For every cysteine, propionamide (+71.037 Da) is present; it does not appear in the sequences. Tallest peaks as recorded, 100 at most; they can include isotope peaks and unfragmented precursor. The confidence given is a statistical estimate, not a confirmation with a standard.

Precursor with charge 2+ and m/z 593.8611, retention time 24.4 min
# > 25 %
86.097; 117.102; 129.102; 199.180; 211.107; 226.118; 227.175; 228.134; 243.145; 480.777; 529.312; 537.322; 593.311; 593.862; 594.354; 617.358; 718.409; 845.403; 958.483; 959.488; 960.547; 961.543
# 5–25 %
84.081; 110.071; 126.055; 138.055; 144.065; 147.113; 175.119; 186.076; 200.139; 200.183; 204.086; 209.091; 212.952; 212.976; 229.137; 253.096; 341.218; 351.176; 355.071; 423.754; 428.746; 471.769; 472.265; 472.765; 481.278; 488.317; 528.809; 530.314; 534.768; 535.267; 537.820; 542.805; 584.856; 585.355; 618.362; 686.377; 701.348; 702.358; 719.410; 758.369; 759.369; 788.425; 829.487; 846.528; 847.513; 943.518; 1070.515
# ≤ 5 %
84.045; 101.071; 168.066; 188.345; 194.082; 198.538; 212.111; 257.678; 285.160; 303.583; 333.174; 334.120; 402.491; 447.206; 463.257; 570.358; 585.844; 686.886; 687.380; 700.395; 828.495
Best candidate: IINKTETLVR (0.99)
PTMs: none
Theoretical neutral mass: 1185.7081 Da
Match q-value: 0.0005
Source protein: Phosphoserine aminotransferase (PSAT1, A0A3S5ZPF7)
Location: 120-129
Organism: Bos taurus
Measured neutral mass: 1185.708 Da
Fragment ions:
199.180: a(2)
718.409: y(6)
86.097: Imm-L/I
593.862: precursor^2
960.547: y(8)
480.777: y(8)^2
243.145: int. NK
537.322: y(9)^2
227.175: b(2)
961.543: y(8) iso1
617.358: y(5)
175.119: y(1)
719.410: y(6) iso1
341.218: b(3)
481.278: y(8)^2 iso1
488.317: y(4)
943.518: y(8)-NH3
84.081: Imm-K-NH3
472.265: y(8)-NH3^2
537.820: y(9)^2 iso1
471.769: y(8)-H2O^2
423.754: y(7)^2
472.765: y(8)-NH3^2 iso1
528.809: y(9)-NH3^2
585.355: precursor-NH3^2
618.362: y(5) iso1
584.856: precursor-H2O^2
200.183: a(2) iso1
829.487: y(7)-NH3
700.395: y(6)-H2O
828.495: y(7)-H2O
570.358: b(5)
84.045: Imm-E-H2O
Further peaks fit a co-eluting peptide: VQLSGPQEAEK [z=2] - y(1) 147.113, b(2) 228.134, y(6) 701.348, y(7) 758.369, y(8) 845.403, y(9) 958.483

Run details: The sample comes from Bos taurus. Sample details: strain: German Holstein; material: kidney cortex and medulla; medium: total mixed ration, 15% crude protein. The digest was prepared with trypsin. The mass spectrometer was Q Exactive HF.